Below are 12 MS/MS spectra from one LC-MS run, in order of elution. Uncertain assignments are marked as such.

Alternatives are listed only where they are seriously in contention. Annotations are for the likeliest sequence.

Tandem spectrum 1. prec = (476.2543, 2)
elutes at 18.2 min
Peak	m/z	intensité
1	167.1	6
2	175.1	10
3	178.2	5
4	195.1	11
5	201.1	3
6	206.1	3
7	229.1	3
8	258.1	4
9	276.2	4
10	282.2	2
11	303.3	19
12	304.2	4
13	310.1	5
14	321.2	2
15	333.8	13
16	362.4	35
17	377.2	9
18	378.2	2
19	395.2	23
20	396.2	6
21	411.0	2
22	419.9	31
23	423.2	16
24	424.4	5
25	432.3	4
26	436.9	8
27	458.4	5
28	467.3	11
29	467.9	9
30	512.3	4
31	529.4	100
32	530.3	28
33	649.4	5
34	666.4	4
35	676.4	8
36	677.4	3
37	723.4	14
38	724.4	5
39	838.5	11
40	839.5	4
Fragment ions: {"175.1": "y1", "303.3": "y2", "432.3": "y3", "529.4": "y4", "666.4": "y5", "333.8": "y5++", "723.4": "y6", "362.4": "y6++", "838.5": "y7", "419.9": "y7++", "229.1": "b2", "423.2": "b4", "512.3": "y4-NH3", "201.1": "a2", "258.1": "a3", "395.2": "a4", "467.3": "prec-H2O++", "530.3": "y4 13C", "724.4": "y6 13C", "839.5": "y7 13C"}
Leading candidate: LN(deam)GHPEKR (99%)

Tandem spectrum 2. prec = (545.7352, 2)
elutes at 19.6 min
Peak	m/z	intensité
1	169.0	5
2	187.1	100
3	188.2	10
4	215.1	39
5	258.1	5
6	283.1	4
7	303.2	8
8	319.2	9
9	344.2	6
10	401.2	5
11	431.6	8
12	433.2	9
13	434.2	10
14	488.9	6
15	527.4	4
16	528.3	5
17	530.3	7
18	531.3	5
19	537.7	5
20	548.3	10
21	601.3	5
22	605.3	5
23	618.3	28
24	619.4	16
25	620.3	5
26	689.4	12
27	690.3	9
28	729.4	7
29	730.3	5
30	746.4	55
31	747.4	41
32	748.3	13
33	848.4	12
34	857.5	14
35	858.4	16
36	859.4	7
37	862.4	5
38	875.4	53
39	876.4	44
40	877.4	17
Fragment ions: {"319.2": "y3", "434.2": "y4", "548.3": "y5", "619.4": "y6", "690.3": "y7", "747.4": "y8", "876.4": "y9", "215.1": "b2", "344.2": "b3", "401.2": "b4", "530.3": "y5-H2O", "601.3": "y6-H2O", "729.4": "y8-H2O", "858.4": "y9-H2O", "187.1": "a2", "620.3": "y6 13C", "748.3": "y8 13C", "877.4": "y9 13C"}
Leading candidate: DVEGAANN(deam)GDK (80%) / DVEGAAN(deam)NGDK (15%)
Localization is not certain.

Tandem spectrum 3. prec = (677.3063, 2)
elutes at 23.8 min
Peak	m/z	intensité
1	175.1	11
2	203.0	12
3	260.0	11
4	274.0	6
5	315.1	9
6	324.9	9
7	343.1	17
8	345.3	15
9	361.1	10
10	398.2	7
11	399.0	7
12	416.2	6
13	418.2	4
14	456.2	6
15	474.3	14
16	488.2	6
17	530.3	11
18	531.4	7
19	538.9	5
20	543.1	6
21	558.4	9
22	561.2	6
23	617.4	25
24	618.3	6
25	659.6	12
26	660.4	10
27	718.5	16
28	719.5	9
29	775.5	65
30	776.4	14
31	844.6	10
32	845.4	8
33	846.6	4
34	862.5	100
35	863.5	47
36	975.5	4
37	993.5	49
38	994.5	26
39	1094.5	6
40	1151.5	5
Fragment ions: {"345.3": "y3", "530.3": "y5", "617.4": "y6", "718.5": "y7", "775.5": "y8", "862.5": "y9", "993.5": "y10", "1094.5": "y11", "203.0": "b2", "260.0": "b3", "361.1": "b4", "456.2": "y4-NH3", "975.5": "y10-H2O", "488.2": "y10-H2O++", "538.9": "y11-H2O++", "343.1": "b4-H2O", "474.3": "b5-H2O", "561.2": "b6-H2O", "175.1": "a2 or y1", "719.5": "y7 13C", "776.4": "y8 13C", "863.5": "y9 13C", "994.5": "y10 13C"}
Leading candidate: SN(deam)GTMSGTSGQGLR (98%)

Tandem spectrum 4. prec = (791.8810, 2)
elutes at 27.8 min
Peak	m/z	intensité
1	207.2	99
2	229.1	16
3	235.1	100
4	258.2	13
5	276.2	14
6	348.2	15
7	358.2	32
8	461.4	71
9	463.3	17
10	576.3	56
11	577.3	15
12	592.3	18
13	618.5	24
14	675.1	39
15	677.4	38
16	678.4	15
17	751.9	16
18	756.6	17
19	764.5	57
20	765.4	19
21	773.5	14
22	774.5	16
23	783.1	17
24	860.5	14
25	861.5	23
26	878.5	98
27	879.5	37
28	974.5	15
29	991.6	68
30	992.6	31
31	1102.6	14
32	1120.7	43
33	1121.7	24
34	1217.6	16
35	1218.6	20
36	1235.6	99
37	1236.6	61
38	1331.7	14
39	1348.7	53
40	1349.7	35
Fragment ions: {"276.2": "y2", "461.4": "y4", "576.3": "y5", "677.4": "y6", "764.5": "y7", "878.5": "y8", "991.6": "y9", "1120.7": "y10", "1235.6": "y11", "618.5": "y11++", "1348.7": "y12", "675.1": "y12++", "756.6": "y13++", "235.1": "b2", "348.2": "b3", "463.3": "b4", "592.3": "b5", "258.2": "y2-H2O", "860.5": "y8-H2O", "861.5": "y8-NH3", "974.5": "y9-NH3", "1102.6": "y10-H2O", "1217.6": "y11-H2O", "1218.6": "y11-NH3", "1331.7": "y12-NH3", "207.2": "a2", "783.1": "prec-H2O++", "577.3": "y5 13C", "678.4": "y6 13C", "765.4": "y7 13C", "879.5": "y8 13C", "992.6": "y9 13C", "1121.7": "y10 13C", "1236.6": "y11 13C", "1349.7": "y12 13C"}
Leading candidate: AYLDELNSTN(deam)GKEK (99%)

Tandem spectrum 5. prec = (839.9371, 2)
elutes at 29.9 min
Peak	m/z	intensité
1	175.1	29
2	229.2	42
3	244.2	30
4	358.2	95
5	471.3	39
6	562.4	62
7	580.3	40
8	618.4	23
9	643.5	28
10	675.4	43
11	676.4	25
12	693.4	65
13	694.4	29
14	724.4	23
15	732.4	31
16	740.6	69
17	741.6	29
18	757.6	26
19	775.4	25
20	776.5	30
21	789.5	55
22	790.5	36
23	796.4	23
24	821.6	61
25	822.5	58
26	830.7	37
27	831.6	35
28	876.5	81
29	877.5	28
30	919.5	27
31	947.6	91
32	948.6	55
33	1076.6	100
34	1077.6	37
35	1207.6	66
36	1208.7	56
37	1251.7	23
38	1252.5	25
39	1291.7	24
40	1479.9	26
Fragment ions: {"175.1": "y1", "562.4": "y5", "675.4": "y6", "732.4": "y7", "789.5": "y8", "876.5": "y9", "947.6": "y10", "1076.6": "y11", "1207.6": "y12", "229.2": "b2", "358.2": "b3", "471.3": "b4", "830.7": "prec-H2O++", "676.4": "y6 13C", "790.5": "y8 13C", "877.5": "y9 13C", "948.6": "y10 13C", "1077.6": "y11 13C", "1208.7": "y12 13C"}
Leading candidate: LDELMEASGGIGTTKR selected as M+1 (90%)

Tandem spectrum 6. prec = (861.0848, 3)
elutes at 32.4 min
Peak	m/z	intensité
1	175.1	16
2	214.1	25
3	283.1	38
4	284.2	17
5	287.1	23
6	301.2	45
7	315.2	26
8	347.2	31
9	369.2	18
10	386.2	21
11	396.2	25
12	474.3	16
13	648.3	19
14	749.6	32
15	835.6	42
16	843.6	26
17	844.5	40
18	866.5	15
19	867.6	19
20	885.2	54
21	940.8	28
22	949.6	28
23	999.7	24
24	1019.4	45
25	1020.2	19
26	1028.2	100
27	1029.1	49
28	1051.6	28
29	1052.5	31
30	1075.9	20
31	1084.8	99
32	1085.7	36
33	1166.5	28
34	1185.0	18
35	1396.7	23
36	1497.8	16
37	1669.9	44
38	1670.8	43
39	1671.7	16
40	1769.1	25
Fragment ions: {"175.1": "y1", "347.2": "y3", "648.3": "y6", "866.5": "y7", "1051.6": "y9", "1166.5": "y10", "1396.7": "y12", "1497.8": "y13", "749.6": "y13++", "1669.9": "y15", "835.6": "y15++", "1769.1": "y16", "885.2": "y16++", "999.7": "y18++", "1028.2": "y19++", "1084.8": "y20++", "1185.0": "y22++", "214.1": "b2", "301.2": "b3", "283.1": "b3-H2O", "396.2": "b4-H2O", "386.2": "a4", "1075.9": "y20-H2O++ or y20-NH3++", "1670.8": "y15 13C"}
Leading candidate: VNSILGTQVGDTTEDGKW(diox)SVDATR (90%)

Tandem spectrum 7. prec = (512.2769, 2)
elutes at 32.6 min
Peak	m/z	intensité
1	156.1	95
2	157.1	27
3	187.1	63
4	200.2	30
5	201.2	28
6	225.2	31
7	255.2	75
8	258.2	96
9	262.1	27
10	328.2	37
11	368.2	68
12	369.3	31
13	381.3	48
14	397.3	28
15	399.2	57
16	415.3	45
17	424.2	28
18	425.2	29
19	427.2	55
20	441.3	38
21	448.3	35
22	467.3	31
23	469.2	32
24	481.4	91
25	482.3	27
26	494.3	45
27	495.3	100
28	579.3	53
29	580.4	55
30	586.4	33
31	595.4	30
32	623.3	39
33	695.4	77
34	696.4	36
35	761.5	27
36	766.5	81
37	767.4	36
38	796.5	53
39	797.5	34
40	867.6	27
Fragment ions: {"156.1": "y1", "255.2": "y2", "368.2": "y3", "481.4": "y4", "580.4": "y5", "695.4": "y6", "766.5": "y7", "448.3": "y8++", "258.2": "b3", "482.3": "y4 13C", "696.4": "y6 13C", "767.4": "y7 13C"}
Leading candidate: AGEADVLLVH (99%)

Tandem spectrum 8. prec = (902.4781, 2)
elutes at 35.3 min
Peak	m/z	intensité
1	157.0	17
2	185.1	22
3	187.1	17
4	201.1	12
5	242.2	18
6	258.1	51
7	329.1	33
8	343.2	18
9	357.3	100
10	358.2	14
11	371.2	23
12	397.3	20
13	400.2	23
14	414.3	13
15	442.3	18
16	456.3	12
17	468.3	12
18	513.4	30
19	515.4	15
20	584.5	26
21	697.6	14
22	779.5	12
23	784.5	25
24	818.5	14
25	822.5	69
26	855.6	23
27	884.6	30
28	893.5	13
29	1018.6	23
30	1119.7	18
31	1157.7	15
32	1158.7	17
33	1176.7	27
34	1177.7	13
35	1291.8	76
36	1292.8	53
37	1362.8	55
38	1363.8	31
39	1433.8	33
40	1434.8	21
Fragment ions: {"357.3": "y3", "456.3": "y4", "513.4": "y5", "584.5": "y6", "697.6": "y7", "784.5": "y8", "855.6": "y9", "1018.6": "y10", "1119.7": "y11", "1176.7": "y12", "1291.8": "y13", "1362.8": "y14", "1433.8": "y15", "185.1": "b2", "242.2": "b3", "371.2": "b4", "442.3": "b5", "1158.7": "y12-H2O", "157.0": "a2", "343.2": "a4", "414.3": "a5", "893.5": "prec-H2O++", "358.2": "y3 13C", "1177.7": "y12 13C", "1292.8": "y13 13C", "1363.8": "y14 13C", "1434.8": "y15 13C"}
Leading candidate: LAGEAAN(deam)GTYASLAGVPLK (98%)

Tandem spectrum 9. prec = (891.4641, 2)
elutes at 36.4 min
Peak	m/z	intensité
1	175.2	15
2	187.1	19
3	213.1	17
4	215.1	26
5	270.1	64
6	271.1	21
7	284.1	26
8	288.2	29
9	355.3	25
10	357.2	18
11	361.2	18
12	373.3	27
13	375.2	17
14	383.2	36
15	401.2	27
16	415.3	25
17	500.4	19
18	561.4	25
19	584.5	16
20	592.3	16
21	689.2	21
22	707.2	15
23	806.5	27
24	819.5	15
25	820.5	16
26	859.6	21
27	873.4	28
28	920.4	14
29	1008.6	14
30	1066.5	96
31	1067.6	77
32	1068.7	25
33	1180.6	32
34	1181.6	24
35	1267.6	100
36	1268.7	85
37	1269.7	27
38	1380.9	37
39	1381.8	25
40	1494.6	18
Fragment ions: {"361.2": "y3", "561.4": "y5", "806.5": "y7", "1066.5": "y9", "1180.6": "y10", "1267.6": "y11", "1380.9": "y12", "187.1": "b2", "288.2": "b3", "401.2": "b4", "270.1": "b3-H2O", "383.2": "b4-H2O", "373.3": "a4", "1067.6": "y9 13C", "1181.6": "y10 13C", "1268.7": "y11 13C", "1381.8": "y12 13C"}
Leading candidate: VSTLISNPYNMAELTK selected as M+1 (99%)

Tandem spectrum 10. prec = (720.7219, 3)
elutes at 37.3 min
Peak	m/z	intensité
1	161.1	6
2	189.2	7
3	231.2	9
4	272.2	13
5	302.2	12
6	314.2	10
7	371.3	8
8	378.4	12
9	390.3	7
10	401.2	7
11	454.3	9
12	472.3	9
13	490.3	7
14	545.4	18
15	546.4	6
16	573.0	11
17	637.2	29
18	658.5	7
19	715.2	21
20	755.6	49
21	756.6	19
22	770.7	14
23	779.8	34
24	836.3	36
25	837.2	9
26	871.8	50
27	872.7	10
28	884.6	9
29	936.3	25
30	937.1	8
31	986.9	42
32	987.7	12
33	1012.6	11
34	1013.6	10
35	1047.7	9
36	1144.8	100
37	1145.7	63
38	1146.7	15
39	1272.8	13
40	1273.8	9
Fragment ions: {"545.4": "y5", "658.5": "y6", "755.6": "y7", "378.4": "y7++", "884.6": "y8", "1047.7": "y9", "1144.8": "y10", "573.0": "y10++", "1272.8": "y11", "637.2": "y11++", "779.8": "y14++", "836.3": "y15++", "871.8": "y16++", "936.3": "y17++", "986.9": "y18++", "189.2": "b2", "490.3": "b5", "302.2": "b6++", "770.7": "y14-H2O++", "272.2": "b3-H2O", "401.2": "b4-H2O", "472.3": "b5-H2O", "161.1": "a2", "546.4": "y5 13C", "756.6": "y7 13C", "1145.7": "y10 13C", "1273.8": "y11 13C"}
Leading candidate: STTEAIQ(deam)GVKPYEPLSLLGR (90%)

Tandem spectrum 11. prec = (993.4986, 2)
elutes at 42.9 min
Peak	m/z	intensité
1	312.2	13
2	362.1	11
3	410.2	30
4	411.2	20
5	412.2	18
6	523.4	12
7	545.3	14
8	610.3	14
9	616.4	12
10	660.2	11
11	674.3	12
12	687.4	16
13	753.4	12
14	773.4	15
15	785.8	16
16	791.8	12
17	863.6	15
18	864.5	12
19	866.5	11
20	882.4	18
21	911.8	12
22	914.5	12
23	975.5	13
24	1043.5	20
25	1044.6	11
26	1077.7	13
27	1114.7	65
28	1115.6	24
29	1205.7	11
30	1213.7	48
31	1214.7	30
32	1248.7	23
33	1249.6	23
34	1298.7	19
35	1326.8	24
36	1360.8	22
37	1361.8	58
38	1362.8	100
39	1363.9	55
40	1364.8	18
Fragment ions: {"545.3": "y4", "616.4": "y5", "687.4": "y6", "914.5": "y8", "1043.5": "y9", "1114.7": "y10", "1213.7": "y11", "1326.8": "y12", "660.2": "b6", "773.4": "b7", "1044.6": "y9 13C", "1115.6": "y10 13C", "1214.7": "y11 13C"}
Leading candidate: VDMDAQLVAENIAAQLER (90%)

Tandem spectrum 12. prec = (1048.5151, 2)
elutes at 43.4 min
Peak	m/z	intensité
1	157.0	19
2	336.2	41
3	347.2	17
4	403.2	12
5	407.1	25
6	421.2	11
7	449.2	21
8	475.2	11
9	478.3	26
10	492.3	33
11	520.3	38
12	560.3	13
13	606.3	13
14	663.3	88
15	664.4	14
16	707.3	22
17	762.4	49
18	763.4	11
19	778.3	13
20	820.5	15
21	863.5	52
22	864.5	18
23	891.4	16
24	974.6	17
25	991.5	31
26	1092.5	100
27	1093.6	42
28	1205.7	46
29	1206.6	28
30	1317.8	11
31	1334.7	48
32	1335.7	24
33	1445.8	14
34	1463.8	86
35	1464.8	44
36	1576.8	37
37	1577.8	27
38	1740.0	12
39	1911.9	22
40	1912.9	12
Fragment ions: {"347.2": "y3", "478.3": "y4", "606.3": "y5", "663.3": "y6", "863.5": "y8", "991.5": "y9", "1092.5": "y10", "1205.7": "y11", "1334.7": "y12", "1463.8": "y13", "1576.8": "y14", "1740.0": "y15", "1911.9": "y17", "520.3": "b5", "891.4": "b8", "1445.8": "y13-H2O", "157.0": "a2", "492.3": "a5", "762.4": "y7 or b7", "1317.8": "y12-NH3 or b12-NH3", "664.4": "y6 13C", "864.5": "y8 13C", "1093.6": "y10 13C", "1206.6": "y11 13C", "1335.7": "y12 13C", "1464.8": "y13 13C", "1577.8": "y14 13C", "1912.9": "y17 13C"}
Leading candidate: AIN(deam)GYIEEITQTVGQMAEK (95%)

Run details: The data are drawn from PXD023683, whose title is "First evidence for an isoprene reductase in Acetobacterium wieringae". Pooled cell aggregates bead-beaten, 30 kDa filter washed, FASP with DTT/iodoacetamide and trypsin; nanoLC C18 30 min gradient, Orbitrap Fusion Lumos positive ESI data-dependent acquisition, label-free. Experimental condition: organism: enrichment culture (Acetobacterium wieringae and Comamonas sp.); material: cells; medium: H2/bicarbonate minimal medium; treatment: no isoprene; time: 10 days. Enzyme used for proteolysis: trypsin. Instrument = Orbitrap Fusion Lumos; fragmentation = HCD. Low-resolution MS/MS; allow 0.5 m/z on fragment masses.